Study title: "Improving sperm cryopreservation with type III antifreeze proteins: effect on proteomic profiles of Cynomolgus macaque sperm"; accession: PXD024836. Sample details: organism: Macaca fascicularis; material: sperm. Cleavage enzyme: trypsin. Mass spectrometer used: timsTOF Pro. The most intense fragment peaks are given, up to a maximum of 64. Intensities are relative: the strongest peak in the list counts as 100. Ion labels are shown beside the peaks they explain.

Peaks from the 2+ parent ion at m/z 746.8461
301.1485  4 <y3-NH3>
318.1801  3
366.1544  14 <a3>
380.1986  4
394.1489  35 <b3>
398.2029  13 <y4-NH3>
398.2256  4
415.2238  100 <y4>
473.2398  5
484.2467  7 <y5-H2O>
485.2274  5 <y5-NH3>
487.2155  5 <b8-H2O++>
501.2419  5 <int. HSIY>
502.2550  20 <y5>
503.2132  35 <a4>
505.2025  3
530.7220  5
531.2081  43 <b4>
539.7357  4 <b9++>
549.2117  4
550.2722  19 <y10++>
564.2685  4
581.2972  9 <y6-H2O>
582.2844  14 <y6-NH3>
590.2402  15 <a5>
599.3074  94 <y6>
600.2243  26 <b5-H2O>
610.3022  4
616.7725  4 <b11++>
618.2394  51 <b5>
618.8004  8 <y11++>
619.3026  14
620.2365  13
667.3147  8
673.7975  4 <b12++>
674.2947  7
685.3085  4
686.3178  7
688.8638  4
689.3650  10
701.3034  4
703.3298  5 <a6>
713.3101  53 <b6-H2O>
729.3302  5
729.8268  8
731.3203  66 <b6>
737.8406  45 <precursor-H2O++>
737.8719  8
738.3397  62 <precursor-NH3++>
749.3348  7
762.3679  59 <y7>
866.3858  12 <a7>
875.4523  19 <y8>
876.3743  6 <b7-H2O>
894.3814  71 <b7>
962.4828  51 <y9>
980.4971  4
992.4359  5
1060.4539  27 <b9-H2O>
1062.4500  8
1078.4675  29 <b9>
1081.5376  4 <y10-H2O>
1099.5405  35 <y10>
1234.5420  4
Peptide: C[Pyro-carbamidomethyl]LHHSIYPSPGNK
How sure: 0.75